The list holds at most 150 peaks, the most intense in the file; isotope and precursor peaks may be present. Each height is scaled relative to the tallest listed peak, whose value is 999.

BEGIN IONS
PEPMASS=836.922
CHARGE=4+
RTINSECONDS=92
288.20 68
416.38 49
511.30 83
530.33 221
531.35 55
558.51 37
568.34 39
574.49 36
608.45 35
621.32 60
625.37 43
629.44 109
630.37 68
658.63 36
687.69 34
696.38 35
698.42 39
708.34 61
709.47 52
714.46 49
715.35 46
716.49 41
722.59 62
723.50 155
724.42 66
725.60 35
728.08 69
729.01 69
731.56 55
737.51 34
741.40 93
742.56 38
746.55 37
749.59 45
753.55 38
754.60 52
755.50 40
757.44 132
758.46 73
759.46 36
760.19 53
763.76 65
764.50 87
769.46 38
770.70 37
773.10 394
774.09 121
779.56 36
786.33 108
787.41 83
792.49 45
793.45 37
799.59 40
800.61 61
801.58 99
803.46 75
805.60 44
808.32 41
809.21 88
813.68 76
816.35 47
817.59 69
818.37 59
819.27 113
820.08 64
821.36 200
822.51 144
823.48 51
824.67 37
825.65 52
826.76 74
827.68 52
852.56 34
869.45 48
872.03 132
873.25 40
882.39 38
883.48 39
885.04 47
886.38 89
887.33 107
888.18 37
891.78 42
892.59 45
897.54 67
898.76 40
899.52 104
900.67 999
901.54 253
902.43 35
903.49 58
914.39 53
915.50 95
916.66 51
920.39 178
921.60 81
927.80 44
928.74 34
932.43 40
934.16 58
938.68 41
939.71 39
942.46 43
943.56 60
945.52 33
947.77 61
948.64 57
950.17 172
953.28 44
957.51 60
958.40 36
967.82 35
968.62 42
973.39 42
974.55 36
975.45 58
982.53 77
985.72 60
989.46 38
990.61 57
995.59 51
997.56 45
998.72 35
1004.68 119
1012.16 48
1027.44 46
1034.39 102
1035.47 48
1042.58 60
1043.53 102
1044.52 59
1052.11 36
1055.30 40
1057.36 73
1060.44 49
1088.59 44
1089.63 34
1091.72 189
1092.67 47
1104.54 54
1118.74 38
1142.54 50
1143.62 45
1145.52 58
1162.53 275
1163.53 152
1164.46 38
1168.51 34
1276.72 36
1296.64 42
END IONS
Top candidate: FTQPFSLVNQPDAVGAPINAGDFAEQVNQIR picked at isotope +1
How sure: fairly high
Modified residues: none | Chemical formula: C149H227N41O47 | Theoretical neutral mass: 3342.6633 Da | Explained intensity: 37%
Assignments: y2+ = 288.20; y4+ = 530.33; y4+ iso1 = 531.35; b5+ = 621.32; y5+ = 629.44; b6+ = 708.34; b13++ = 723.50; y6+ = 757.44; y6+ iso1 = 758.46; b14++ = 773.10; b15++ = 801.58; b7+ = 821.36; y16++ = 872.03; y7+ = 886.38; y17++ = 900.67; b8+ = 920.39; y18++ = 950.17; y8+ = 957.51; y8+ iso1 = 958.40; b9+ or b20++ = 1034.39; y21++ = 1091.72; y9+ = 1104.54; b10+ = 1162.53; b10+ iso1 = 1163.53

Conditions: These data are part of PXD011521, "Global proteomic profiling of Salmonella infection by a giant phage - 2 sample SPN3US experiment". Cells pelleted and boiled in SDS buffer; SDS-PAGE with six gel slices per lane; TCEP reduction, iodoacetamide alkylation, trypsin digestion; label-free HPLC-ESI-MS/MS on an LTQ Orbitrap Velos Pro. For digestion, trypsin was used. The mass spectrometer was LTQ Orbitrap Velos. Expect fragment mass errors of up to 0.5 m/z.